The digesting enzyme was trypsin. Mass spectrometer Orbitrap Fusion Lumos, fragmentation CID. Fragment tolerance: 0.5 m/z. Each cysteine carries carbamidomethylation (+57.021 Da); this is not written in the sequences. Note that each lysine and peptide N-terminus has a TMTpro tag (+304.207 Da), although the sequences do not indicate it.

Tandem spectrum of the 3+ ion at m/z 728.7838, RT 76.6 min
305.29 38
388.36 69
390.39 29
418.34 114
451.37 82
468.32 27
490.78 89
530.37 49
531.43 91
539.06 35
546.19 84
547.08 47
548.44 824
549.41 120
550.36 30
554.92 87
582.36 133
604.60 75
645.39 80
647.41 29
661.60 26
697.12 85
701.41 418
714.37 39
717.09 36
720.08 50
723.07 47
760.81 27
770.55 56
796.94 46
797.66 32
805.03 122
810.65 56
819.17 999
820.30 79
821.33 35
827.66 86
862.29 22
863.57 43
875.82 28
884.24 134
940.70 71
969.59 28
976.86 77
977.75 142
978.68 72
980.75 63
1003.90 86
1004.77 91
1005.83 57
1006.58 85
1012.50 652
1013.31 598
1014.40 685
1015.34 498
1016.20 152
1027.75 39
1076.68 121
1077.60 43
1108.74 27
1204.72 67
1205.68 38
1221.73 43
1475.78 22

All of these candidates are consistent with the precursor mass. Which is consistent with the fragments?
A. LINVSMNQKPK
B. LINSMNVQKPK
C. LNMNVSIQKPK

Choice B (LINSMNVQKPK).

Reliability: very strong, 99%
Peak assignments:
- b9++, 819.17
- y2+, 548.44
- b6+, 977.75
- y10++, 884.24
- b7+, 1076.68
- y2+ iso1, 549.41
- b1+, 418.34
- b2+, 531.43
- y3++, 490.78
- y4++, 554.92
- y9++, 827.66
- y1+, 451.37
- b3+, 645.39
- y5++, 604.60
- b6+ iso1, 978.68
- b8+, 1204.72
- y3+, 980.75
- y8++, 770.55
- b5+, 863.57
- b7+ iso1, 1077.60
- b8+ iso1, 1205.68
- b7++, 539.06
- a1+, 390.39
- y4+, 1108.74
- y6++, 661.60